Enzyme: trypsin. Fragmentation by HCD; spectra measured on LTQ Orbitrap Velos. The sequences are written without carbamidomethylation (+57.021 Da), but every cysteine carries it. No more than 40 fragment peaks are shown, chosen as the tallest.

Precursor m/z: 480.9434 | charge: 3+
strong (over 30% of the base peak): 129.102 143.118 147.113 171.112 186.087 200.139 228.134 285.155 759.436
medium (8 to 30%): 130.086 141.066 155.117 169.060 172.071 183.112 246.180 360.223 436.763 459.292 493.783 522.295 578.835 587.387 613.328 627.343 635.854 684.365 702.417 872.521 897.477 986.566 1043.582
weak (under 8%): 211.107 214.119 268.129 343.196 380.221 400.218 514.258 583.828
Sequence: VANLGNLGDKVNVK
Confidence: 0.99
Modifications: none
Chemical formula: C62H109N19O20
Monoisotopic mass: 1439.8096 Da
Error: -0.9 ppm
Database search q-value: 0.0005
Observed mass: 1439.808 Da
What each peak is: 129.10 y1-H2O; 130.09 y1-NH3; 143.12 a2; 147.11 y1; 171.11 b2; 172.07 int GN; 186.09 int AN; 200.14 int NL-CO; 214.12 int VN; 228.13 int NL; 246.18 y2; 268.13 b3-NH3; 285.16 b3; 343.20 y3-NH3; 360.22 y3; 380.22 y7 2+; 400.22 int GDKV; 436.76 y8 2+; 459.29 y4; 493.78 y9 2+; 522.30 y10 2+; 578.84 y11 2+; 587.39 y5; 627.34 y12-NH3 2+; 635.85 y12 2+; 702.42 y6; 759.44 y7; 872.52 y8; 986.57 y9; 1043.58 y10